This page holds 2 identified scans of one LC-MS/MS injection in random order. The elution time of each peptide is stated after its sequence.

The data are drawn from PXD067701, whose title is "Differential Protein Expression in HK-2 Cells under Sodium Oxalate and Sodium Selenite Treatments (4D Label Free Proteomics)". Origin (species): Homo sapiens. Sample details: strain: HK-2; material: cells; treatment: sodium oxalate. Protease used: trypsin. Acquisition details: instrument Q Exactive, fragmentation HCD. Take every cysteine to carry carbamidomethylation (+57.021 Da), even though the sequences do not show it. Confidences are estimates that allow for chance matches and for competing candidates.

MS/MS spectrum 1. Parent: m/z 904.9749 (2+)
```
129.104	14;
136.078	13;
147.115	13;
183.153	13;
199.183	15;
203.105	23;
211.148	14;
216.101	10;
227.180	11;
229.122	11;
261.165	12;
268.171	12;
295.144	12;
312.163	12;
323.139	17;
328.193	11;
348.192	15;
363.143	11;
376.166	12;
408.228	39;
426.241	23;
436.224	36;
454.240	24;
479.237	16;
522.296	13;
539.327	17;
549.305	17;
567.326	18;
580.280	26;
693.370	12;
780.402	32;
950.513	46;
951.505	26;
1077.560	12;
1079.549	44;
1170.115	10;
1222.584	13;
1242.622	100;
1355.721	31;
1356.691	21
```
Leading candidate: EGGPLLYEGISLTMNSK, probability 99%
Assignments: 129.10 y1-18; 136.08 imm. Y; 147.12 y1; 183.15 PL-28 internal; 199.18 LL-28 internal; 211.15 PL internal; 216.10 a3; 227.18 LL internal; 268.17 GPL internal; 323.14 b4-18; 348.19 y3; 426.24 a5; 436.22 b5-18; 454.24 b5; 479.24 y4; 539.33 a6; 567.33 b6; 580.28 y5; 693.37 y6; 780.40 y7; 950.51 y9; 1079.55 y10; 1242.62 y11
tR = 98.9 min

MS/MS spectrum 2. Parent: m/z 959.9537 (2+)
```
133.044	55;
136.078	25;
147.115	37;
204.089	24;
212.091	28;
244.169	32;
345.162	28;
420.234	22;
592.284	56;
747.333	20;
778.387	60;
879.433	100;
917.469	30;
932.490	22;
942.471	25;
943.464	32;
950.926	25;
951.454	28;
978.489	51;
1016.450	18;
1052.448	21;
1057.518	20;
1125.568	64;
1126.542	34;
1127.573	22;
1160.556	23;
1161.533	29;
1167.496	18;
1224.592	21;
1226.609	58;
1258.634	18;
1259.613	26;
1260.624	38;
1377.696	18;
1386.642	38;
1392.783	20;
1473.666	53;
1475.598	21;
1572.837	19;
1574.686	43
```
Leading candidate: LACTSCTFVTSVGDAMAK, probability 99%
Assignments: 133.04 imm. C(cam); 147.12 y1; 345.16 b3; 420.23 y4; 592.28 y6; 778.39 y8; 879.43 y9; 950.93 precursor-18^2+; 951.45 precursor-17^2+; 978.49 y10; 1125.57 y11; 1226.61 y12; 1386.64 y13; 1473.67 y14
tR = 61.8 min